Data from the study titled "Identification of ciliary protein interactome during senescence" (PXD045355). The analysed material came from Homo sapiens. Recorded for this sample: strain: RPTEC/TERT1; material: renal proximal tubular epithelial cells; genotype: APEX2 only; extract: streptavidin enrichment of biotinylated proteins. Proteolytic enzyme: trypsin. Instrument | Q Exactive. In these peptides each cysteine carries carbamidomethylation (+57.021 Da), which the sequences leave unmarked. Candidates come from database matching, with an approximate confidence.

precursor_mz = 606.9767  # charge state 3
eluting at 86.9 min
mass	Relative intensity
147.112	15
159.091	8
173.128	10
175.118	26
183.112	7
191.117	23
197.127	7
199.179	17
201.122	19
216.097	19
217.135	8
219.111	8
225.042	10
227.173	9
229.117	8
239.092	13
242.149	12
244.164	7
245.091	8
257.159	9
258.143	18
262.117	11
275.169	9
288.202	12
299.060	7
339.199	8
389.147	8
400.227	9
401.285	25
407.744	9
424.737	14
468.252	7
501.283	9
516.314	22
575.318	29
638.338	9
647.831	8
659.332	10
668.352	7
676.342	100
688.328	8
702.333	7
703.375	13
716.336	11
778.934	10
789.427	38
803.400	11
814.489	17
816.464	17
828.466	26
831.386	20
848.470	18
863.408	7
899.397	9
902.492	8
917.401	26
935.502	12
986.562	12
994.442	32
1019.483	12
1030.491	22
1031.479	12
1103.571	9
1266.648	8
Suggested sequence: SQVTHYSNLLCDLLR - 0.99
Modified residues: only the fixed ones
Elemental formula: C78H127N23O25S
Monoisotopic mass: 1817.9094 Da
Precursor error: -0.6 ppm
Cleavages seen: 10 of 14
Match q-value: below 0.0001
Observed mass: 1817.908 Da
Order taken from the database: S1-Q2, V3-H5, S7-N8
Annotation: 175.118 y1, 216.097 b2, 288.202 y2, 389.147 int(LCD), 401.285 y3, 516.314 y4, 676.342 y5, 716.336 b6, 789.427 y6, 899.397 b8-H2O, 917.401 b8, 1030.491 b9, 1266.648 y10